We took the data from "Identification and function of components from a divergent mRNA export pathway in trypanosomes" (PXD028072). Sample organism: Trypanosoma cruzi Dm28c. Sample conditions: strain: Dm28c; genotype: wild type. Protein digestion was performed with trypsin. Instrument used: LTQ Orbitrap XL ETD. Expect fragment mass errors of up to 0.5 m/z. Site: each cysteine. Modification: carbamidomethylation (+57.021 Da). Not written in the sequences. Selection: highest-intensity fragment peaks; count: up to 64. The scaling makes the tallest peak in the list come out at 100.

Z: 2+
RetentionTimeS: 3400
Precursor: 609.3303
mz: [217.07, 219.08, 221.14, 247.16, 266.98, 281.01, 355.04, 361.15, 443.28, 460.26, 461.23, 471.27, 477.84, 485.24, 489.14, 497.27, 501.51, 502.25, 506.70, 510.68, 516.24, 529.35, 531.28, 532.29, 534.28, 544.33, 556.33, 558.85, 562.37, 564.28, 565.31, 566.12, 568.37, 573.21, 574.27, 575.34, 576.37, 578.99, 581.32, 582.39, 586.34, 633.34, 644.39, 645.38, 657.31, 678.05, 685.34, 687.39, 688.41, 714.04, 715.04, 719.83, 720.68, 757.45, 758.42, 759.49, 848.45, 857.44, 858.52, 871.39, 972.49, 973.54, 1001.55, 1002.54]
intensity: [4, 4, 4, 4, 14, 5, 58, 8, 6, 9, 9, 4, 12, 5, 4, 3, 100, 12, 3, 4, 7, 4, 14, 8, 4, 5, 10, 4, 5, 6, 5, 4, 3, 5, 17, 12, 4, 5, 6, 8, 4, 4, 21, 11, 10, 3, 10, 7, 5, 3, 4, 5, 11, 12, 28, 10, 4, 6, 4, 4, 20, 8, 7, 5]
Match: TDPFIIAVGER (confidence 99%)
Calculated mass: 1216.6452 Da
Share of listed intensity explained: 46%
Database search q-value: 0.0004
Source protein: Uncharacterized protein (TCDM_05804, V5AXZ0)
Protein positions: 589-599
Protein's organism: Trypanosoma cruzi
Precursor neutral mass: 1216.646 Da
Peak labels:
501.51	y9^2+
758.42	b7
644.39	y6
574.27	b5
531.28	y5
757.45	y7
645.38	y6 13C
759.49	b7 13C
556.33	b5-H2O
460.26	y4
461.23	b4
361.15	y3
1001.55	y9
687.39	b6
857.44	b8
1002.54	y9 13C
558.85	y10^2+
217.07	b2